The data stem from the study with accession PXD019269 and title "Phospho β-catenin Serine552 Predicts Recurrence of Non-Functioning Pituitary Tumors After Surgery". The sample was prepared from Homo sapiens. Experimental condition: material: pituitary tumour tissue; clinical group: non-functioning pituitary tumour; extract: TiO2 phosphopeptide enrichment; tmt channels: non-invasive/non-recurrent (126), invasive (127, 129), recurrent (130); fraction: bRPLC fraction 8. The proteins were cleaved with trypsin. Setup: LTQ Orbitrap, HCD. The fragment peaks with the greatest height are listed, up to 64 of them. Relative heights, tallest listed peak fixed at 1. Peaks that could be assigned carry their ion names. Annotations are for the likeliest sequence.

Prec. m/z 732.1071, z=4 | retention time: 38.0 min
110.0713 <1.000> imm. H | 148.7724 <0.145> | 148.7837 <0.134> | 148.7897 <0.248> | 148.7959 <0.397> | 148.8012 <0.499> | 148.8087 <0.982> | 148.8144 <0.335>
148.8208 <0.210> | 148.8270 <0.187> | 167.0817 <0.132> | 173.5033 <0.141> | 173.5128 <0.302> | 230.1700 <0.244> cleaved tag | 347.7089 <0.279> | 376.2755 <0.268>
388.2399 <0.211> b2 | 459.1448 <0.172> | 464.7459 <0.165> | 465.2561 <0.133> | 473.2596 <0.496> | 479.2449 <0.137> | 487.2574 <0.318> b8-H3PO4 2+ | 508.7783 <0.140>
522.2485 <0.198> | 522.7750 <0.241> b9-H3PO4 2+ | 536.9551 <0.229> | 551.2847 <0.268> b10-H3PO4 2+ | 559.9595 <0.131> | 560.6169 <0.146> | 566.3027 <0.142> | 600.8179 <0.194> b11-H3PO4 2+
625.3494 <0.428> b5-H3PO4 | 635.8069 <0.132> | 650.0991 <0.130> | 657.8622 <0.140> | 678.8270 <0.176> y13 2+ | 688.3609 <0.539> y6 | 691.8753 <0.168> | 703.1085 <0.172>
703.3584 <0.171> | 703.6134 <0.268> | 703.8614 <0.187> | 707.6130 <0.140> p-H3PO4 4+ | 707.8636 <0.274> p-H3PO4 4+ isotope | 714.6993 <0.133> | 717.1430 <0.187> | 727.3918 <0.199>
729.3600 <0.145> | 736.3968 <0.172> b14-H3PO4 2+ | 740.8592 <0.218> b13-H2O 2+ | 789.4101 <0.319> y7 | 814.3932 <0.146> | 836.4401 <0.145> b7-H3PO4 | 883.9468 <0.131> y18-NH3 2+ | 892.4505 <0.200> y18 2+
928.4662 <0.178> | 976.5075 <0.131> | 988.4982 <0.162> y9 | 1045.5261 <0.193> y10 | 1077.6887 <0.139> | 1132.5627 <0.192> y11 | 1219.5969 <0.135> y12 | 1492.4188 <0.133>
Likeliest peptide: (+229.16)-SAPAS(+79.97)PNHAGVLSAHSSGAQTPESLSR
Probability correct: 0.98
Runners-up: n/a
Modifications: a TMT 6/10/11-plex tag on the N-terminus and phosphorylation on S5; Elemental formula: C116[13C]4H195N37[15N]O45P; Calculated mass: 2924.3981 Da; Backbone bonds with an ion: 9 of 26; Protein match: Forkhead box protein K2 (FOXK2, Q01167); Taxon: Homo sapiens; Observed mass: 2924.399 Da; Order not fixed by the main ion series: S1-A2, P3-A9, G10-A14, A19-Q20, P22-R27